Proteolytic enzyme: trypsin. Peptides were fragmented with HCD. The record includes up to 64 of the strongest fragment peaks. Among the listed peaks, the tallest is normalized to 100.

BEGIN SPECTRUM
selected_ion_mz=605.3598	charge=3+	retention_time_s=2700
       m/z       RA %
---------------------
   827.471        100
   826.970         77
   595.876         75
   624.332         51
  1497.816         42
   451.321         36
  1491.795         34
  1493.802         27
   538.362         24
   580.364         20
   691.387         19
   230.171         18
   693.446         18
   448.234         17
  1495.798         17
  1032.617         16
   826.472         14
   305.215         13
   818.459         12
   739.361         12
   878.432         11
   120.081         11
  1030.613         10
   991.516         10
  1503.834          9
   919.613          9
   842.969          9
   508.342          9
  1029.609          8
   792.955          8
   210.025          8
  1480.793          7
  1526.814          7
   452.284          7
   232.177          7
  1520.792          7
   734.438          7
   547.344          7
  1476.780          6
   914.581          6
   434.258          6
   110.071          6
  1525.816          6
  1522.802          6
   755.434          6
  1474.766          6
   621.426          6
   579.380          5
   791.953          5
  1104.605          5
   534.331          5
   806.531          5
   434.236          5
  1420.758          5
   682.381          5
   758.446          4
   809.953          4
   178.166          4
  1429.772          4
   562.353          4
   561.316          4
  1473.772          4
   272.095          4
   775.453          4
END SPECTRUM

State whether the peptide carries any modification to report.
Yes, the following: a TMTpro tag on the N-terminus and a TMTpro tag on K10.

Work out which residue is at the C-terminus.
Lysine (K)

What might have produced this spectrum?
- [+304.2071]-FGDDRLLIEK[+304.2071]: very high

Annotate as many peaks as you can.
* 595.876 = y(7)(2+)
* 624.332 = b(3)
* 451.321 = y(1)
* 538.362 = y(6)(2+)
* 580.364 = y(2)
* 693.446 = y(3)
* 448.234 = b(5)(2+)
* 305.215 = intact tag
* 739.361 = b(4)
* 878.432 = b(5)-NH3
* 120.081 = immonium F
* 991.516 = b(6)-NH3
* 919.613 = y(5)
* 452.284 = b(1)
* 1104.605 = b(7)-NH3
* 806.531 = y(4)
* 682.381 = b(9)(2+)
* 562.353 = y(2)-H2O
* 561.316 = b(7)(2+)

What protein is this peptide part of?
Propionyl-CoA carboxylase alpha chain, mitochondrial (Pcca, Q91ZA3), residues 249 to 258.